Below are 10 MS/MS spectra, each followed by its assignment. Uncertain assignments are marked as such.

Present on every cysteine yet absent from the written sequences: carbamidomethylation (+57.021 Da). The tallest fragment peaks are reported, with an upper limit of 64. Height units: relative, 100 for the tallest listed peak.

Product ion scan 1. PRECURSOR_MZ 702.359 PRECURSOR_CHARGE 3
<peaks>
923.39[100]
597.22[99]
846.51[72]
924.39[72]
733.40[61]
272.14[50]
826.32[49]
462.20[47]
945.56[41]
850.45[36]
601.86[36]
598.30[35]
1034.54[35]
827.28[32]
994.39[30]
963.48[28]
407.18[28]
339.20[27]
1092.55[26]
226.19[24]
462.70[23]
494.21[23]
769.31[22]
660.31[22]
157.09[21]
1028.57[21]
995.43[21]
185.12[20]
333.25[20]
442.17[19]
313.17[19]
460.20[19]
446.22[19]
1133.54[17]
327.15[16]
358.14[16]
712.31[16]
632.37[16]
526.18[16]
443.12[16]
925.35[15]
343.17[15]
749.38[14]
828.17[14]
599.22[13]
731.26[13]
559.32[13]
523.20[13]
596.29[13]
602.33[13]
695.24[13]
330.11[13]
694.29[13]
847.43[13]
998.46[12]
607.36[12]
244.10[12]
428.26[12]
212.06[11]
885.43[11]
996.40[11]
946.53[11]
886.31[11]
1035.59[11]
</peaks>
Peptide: ALFAEQPQLIAPGGN(deam)AYTSR
ID confidence: 95%
PTMs: deamidation on N15; Explained intensity: 41%; Cleavages seen: 11 of 19; Observed mass: 2104.055 Da
Assigned peaks: 923.39 is y9, 597.22 is y5, 924.39 is y9 isotope, 826.32 is y8, 462.20 is y9++, 598.30 is y5 isotope, 827.28 is y8 isotope, 994.39 is y10, 769.31 is y7, 660.31 is b6, 157.09 is a2 or y1-H2O, 995.43 is y10 isotope, 185.12 is b2, 712.31 is y6, 526.18 is y4, 695.24 is y6-NH3, 694.29 is y6-H2O, 998.46 is b9, 244.10 is y2-H2O, 885.43 is b8

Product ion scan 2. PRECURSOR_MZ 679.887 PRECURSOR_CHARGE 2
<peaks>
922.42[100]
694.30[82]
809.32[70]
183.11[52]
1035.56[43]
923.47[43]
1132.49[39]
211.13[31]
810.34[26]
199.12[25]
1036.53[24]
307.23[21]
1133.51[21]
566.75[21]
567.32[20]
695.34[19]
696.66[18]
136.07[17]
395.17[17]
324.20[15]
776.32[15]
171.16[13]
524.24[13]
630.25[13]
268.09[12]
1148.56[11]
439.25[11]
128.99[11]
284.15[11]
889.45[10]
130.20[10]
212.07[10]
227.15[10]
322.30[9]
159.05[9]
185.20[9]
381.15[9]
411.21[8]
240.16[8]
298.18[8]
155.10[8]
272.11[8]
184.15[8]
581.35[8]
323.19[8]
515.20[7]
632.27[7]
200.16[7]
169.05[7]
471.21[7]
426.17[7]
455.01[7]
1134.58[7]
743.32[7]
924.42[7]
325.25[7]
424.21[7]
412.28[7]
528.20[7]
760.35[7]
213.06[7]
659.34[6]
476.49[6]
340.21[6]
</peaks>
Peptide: LLPLLDGLEYGR
ID confidence: 99%
PTMs: none; Explained intensity: 54%; Cleavages seen: 7 of 11; Observed mass: 1357.759 Da
Assigned peaks: 922.42 is y8, 694.30 is y6, 809.32 is y7, 1035.56 is y9, 923.47 is y8 isotope, 1132.49 is y10, 810.34 is y7 isotope, 199.12 is a2, 1036.53 is y9 isotope, 1133.51 is y10 isotope, 566.75 is y10++, 695.34 is y6 isotope, 136.07 is imm Y, 395.17 is y3, 324.20 is b3, 524.24 is y4, 227.15 is b2

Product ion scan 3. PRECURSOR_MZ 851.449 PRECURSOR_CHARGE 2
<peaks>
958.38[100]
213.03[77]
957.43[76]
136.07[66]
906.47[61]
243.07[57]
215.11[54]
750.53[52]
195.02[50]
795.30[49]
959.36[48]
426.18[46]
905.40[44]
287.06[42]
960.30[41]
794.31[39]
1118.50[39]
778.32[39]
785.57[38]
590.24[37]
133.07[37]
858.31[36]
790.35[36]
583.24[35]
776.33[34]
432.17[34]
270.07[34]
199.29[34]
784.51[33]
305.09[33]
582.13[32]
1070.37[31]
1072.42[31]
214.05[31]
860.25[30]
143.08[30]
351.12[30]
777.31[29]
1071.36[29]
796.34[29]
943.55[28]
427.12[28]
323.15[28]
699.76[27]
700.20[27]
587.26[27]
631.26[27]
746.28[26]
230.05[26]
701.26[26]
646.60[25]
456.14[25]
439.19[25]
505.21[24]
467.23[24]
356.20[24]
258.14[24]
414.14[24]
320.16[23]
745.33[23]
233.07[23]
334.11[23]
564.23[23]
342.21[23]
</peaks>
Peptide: EIILDNVDSISALN(deam)GK
ID confidence: 75%
Observed mass: 1700.883 Da
Assigned peaks: 243.07 is b2, 215.11 is a2, 905.40 is y9, 1118.50 is y11, 590.24 is y6, 790.35 is y8, 432.17 is y4, 356.20 is b3, 414.14 is y4-H2O

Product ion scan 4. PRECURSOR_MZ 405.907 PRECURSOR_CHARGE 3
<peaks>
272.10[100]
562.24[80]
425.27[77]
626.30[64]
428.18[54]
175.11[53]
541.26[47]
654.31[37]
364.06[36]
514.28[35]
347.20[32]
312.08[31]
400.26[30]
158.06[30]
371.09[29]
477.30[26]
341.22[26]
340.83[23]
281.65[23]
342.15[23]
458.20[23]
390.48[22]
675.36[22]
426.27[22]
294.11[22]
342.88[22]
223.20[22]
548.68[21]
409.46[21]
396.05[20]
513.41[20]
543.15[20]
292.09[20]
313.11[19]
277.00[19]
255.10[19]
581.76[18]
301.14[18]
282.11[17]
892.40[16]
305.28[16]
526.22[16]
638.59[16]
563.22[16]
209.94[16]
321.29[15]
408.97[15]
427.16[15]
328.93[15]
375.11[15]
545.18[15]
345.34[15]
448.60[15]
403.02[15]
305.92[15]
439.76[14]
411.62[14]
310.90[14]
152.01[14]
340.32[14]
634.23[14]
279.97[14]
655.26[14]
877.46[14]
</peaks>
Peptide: RN(deam)GVLLHIHR
ID confidence: 90%
PTMs: deamidation on N2; Explained intensity: 43%; Cleavages seen: 7 of 9; Observed mass: 1214.699 Da
Assigned peaks: 272.10 is b2, 562.24 is y4, 425.27 is y3, 428.18 is b4, 175.11 is y1, 541.26 is b5, 654.31 is b6, 312.08 is y2, 400.26 is parent-H2O+++, 158.06 is y1-NH3, 281.65 is y4++, 675.36 is y5, 426.27 is y3 isotope, 294.11 is y2-H2O, 255.10 is b2-NH3, 301.14 is a3, 563.22 is y4 isotope, 655.26 is b6 isotope

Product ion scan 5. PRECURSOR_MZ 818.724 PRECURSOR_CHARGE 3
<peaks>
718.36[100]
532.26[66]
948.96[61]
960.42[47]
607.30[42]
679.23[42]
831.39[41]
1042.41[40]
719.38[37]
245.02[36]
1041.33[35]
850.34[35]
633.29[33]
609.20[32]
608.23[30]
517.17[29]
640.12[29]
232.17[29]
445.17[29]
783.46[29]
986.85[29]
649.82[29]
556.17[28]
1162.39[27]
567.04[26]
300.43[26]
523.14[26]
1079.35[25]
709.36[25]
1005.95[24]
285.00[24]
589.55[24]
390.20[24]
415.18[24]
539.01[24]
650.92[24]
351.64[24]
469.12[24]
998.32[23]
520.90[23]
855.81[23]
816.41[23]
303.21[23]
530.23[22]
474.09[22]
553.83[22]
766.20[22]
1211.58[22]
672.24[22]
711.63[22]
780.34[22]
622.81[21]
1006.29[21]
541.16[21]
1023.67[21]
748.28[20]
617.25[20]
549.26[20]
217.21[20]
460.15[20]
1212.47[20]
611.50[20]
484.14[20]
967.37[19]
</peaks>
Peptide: MLQADGESLEDVALELWSAAAGR with a sodium ion in place of a proton (+21.982 Da) (unlocalised)
ID confidence: 90%
Observed mass: 2453.150 Da
Assigned peaks: 718.36 is y7, 532.26 is y6, 960.42 is y9, 831.39 is y8, 719.38 is y7 isotope, 245.02 is b2, 1041.33 is y20++ or b19++, 232.17 is y2, 445.17 is y5, 1079.35 is b10-NH3, 1005.95 is y19++ or b18++, 303.21 is y3, 1211.58 is b11, 622.81 is y12++, 748.28 is b14++, 1212.47 is b11 isotope, 967.37 is b9

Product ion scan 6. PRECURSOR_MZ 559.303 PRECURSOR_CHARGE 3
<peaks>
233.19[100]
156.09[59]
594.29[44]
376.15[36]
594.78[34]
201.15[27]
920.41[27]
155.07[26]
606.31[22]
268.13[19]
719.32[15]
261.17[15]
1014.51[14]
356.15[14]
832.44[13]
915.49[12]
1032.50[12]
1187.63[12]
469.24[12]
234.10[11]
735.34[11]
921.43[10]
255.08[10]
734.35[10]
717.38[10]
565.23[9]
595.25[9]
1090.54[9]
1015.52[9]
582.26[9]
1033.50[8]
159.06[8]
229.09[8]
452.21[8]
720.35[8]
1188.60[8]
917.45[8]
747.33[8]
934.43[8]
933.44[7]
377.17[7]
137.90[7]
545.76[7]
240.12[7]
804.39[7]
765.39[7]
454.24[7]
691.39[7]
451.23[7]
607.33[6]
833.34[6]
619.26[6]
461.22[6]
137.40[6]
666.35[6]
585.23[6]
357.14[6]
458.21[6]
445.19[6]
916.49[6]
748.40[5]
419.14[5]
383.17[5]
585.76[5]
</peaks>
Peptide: FIDLPGIWQHLTVH
ID confidence: 99%
PTMs: none; Explained intensity: 53%; Cleavages seen: 12 of 13; Observed mass: 1674.887 Da
Assigned peaks: 233.19 is a2, 156.09 is y1, 594.29 is y10++, 376.15 is b3, 920.41 is y7, 606.31 is y5, 261.17 is b2, 356.15 is y3, 1187.63 is y10, 469.24 is y4, 921.43 is y7 isotope, 255.08 is y2, 734.35 is y6, 717.38 is y6-NH3, 1090.54 is y9, 159.06 is imm W, 1188.60 is y10 isotope, 377.17 is b3 isotope, 545.76 is y9++, 765.39 is y13++, 451.23 is y4-H2O, 607.33 is y5 isotope, 585.23 is y10-H2O++

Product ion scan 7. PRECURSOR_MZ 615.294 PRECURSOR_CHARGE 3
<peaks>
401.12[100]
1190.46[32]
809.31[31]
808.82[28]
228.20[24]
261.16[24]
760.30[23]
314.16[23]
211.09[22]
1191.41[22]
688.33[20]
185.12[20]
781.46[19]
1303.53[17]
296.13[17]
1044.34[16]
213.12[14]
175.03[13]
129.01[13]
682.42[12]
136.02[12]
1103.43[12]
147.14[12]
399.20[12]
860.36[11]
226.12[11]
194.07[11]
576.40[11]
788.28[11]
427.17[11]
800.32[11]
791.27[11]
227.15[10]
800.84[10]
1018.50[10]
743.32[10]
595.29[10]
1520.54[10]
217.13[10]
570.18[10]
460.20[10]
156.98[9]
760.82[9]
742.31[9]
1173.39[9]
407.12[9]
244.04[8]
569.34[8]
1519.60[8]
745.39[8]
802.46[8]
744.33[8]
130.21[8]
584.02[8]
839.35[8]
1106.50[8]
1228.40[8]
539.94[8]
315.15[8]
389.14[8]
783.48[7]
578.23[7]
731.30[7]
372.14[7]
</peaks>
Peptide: VQPSELSTYEDLAQNK with a sodium ion in place of a proton (+21.982 Da); the site is not settled
ID confidence: 90%
Observed mass: 1842.860 Da
Assigned peaks: 1190.46 is y10, 809.31 is y14++, 228.20 is b2, 261.16 is y2, 760.30 is y13++, 211.09 is b2-NH3, 1191.41 is y10 isotope, 688.33 is y6, 1303.53 is y11, 129.01 is y1-H2O, 136.02 is imm Y, 1103.43 is y9, 147.14 is y1, 460.20 is y4, 244.04 is y2-NH3, 1519.60 is y13, 839.35 is y7, 389.14 is y3, 783.48 is b14-H2O++, 372.14 is y3-NH3

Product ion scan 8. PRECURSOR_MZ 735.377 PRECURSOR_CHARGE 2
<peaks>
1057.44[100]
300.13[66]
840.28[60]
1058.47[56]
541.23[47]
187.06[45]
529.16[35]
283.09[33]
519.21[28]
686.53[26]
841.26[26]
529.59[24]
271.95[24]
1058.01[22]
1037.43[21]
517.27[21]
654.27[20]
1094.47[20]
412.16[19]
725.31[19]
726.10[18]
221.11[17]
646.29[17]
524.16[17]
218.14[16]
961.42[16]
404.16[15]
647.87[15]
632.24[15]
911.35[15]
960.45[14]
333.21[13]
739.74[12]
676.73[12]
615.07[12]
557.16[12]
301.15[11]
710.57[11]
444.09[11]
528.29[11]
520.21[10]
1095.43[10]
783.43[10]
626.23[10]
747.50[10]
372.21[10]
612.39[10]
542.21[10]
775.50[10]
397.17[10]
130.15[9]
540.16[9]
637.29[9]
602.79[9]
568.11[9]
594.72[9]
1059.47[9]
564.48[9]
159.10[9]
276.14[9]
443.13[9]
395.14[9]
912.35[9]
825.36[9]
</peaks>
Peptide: GEIIPGQEEIAN(deam)AK
ID confidence: 99%
PTMs: deamidation on N12; Explained intensity: 30%; Cleavages seen: 10 of 13; Observed mass: 1468.739 Da
Assigned peaks: 1057.44 is y10, 300.13 is b3, 187.06 is b2, 529.16 is y10++, 517.27 is y5, 646.29 is y6, 218.14 is y2, 404.16 is y4, 960.45 is y9, 333.21 is y3, 775.50 is y7, 159.10 is a2, 395.14 is b4-H2O

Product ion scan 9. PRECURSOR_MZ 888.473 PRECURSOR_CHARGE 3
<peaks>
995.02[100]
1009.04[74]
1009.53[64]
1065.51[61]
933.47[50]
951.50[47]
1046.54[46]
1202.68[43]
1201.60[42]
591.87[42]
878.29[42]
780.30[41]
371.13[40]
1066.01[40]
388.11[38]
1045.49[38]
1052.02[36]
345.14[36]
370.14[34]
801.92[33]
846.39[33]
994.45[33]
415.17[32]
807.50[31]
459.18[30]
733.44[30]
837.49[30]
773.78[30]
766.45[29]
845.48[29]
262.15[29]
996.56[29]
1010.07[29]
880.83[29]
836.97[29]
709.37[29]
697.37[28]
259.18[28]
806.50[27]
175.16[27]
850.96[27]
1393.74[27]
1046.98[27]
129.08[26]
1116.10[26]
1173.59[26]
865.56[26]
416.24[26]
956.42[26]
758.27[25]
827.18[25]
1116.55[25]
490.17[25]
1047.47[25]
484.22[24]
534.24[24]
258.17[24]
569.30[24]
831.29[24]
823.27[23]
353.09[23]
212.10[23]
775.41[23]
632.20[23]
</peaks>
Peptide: N(deam)GLEFNPNSAIIHHQLAYALAQIK
ID confidence: 75%
Observed mass: 2662.397 Da
Assigned peaks: 995.02 is y18++, 1046.54 is b19++, 1202.68 is b22++, 388.11 is y3, 1045.49 is b10, 1052.02 is y19++, 370.14 is y3-H2O, 415.17 is b4, 459.18 is y4, 837.49 is b15++, 773.78 is b14++, 845.48 is y15++, 697.37 is y12++, 806.50 is y7, 129.08 is y1-H2O, 1116.10 is y20-H2O++, 956.42 is b9-H2O, 534.24 is a5, 258.17 is a3, 831.29 is y22+++

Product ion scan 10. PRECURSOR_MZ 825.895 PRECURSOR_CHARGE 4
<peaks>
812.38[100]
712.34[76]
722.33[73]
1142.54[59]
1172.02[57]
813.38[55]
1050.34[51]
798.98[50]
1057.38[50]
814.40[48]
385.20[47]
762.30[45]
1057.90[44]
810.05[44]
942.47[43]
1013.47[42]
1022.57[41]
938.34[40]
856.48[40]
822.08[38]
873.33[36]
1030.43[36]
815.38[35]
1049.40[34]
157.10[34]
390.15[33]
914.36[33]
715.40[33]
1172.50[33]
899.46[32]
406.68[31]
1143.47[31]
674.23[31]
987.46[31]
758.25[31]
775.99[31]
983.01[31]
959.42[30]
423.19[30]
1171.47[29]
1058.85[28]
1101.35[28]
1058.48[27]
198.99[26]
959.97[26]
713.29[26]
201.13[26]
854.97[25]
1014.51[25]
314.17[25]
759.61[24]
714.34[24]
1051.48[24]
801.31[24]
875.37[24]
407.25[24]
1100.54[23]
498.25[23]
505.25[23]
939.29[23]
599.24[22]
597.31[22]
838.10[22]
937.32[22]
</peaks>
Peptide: LRDVLDTEAEVDEEDRNNIDM(ox)PPIN(deam)GSVK
ID confidence: 95%
PTMs: oxidation on M21 and deamidation on N25; Explained intensity: 33%; Cleavages seen: 14 of 28; Observed mass: 3299.551 Da
Assigned peaks: 812.38 is y8, 712.34 is b6, 1142.54 is b10, 1172.02 is b20++, 1057.38 is b18++, 385.20 is b3, 942.47 is b8, 1013.47 is b9, 1030.43 is y18++, 390.15 is y4, 715.40 is y7, 1143.47 is b10 isotope, 959.42 is y9, 713.29 is b6 isotope, 1014.51 is b9 isotope, 407.25 is b7++, 505.25 is y5, 597.31 is b5

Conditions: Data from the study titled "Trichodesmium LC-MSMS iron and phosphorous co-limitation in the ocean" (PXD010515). In terms of species, the sample is from Trichodesmium erythraeum IMS101. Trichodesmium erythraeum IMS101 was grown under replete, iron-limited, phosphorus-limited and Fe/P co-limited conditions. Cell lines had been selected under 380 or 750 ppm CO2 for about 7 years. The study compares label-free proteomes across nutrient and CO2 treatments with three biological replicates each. Proteins were proteolysed with trypsin. Which instrument? Orbitrap Fusion. Expect fragment mass errors of up to 0.5 m/z.